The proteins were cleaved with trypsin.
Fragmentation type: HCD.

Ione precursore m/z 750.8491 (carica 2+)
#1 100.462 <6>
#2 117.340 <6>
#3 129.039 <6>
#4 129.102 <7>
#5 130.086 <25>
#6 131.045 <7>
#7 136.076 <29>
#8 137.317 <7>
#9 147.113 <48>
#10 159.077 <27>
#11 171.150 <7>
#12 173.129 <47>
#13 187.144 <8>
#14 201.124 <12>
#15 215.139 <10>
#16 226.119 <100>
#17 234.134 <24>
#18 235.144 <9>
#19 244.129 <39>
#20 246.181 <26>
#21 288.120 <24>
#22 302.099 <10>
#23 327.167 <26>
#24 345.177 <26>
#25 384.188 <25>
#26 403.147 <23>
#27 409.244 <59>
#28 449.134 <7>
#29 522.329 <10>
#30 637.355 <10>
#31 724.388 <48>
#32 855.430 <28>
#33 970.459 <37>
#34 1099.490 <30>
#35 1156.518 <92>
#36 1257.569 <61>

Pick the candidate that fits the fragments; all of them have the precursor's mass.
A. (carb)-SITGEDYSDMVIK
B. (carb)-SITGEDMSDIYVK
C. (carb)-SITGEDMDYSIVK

Choose B, (carb)-SITGEDMSDIYVK. Count the b and y ions that match: 9 for A, 14 for B and 11 for C.

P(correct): 0.90
Labelled peaks:
| m/z | ion |
|---|---|
| 129.102 | y1-H2O |
| 130.086 | y1-NH3 |
| 131.045 | b1 |
| 136.076 | Imm-Y |
| 147.113 | y1 |
| 159.077 | int TG |
| 187.144 | int IT-CO |
| 215.139 | int IT |
| 226.119 | b2-H2O |
| 244.129 | b2 |
| 246.181 | y2 |
| 288.120 | int TGE |
| 302.099 | int GED |
| 327.167 | b3-H2O |
| 345.177 | b3 |
| 384.188 | b4-H2O |
| 403.147 | int TGED |
| 409.244 | y3 |
| 449.134 | int DMSD |
| 522.329 | y4 |
| 637.355 | y5 |
| 724.388 | y6 |
| 855.430 | y7 |
| 970.459 | y8 |
| 1099.490 | y9 |
| 1156.518 | y10 |
| 1257.569 | y11 |